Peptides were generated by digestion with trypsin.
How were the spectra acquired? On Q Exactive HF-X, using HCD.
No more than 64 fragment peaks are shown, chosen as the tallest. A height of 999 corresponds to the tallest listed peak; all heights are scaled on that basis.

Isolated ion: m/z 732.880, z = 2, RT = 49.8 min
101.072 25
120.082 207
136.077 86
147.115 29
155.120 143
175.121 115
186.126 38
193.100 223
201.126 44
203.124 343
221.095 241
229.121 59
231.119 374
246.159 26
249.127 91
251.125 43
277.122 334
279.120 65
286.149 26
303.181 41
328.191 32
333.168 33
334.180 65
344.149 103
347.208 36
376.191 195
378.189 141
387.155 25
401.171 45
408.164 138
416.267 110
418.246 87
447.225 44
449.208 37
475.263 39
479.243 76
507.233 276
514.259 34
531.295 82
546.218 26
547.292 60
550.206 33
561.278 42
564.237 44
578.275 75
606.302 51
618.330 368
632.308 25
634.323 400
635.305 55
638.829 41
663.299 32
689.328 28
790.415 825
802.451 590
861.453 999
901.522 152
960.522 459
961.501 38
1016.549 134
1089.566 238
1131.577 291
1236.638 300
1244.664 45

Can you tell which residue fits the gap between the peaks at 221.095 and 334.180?
A residue mass of 113.084, that of leucine or isoleucine (L/I), matches the observed gap of 113.085.

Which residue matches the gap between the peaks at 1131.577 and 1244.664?
Gap 113.087: leucine or isoleucine (L/I), residue mass 113.084.

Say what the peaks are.
175.121: y1, 303.181: y2, 416.267: y3, 531.295: y4, 618.330: y5, 802.451: y7, 901.522: y8, 1016.549: y9, 1131.577: y10, 1244.664: y11, 221.095: b2, 334.180: b3, 449.208: b4, 564.237: b5, 193.100: a2, 344.149: int IDD, 401.171: int DDVA, 101.072: imm(Q), 136.077: imm(Y)

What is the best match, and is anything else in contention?
GYIDDVAISDIQR (confidence 99%)
Apparently also in the isolation window: VMFEVAGVSEATAR [z=2] - 231.119: b2, 246.159: y2, 347.208: y3, 378.189: b3, 418.246: y4, 507.233: b4, 547.292: y5, 606.302: b5, 634.323: y6, 790.415: y8, 861.453: y9, 960.522: y10, 1089.566: y11, 1236.638: y12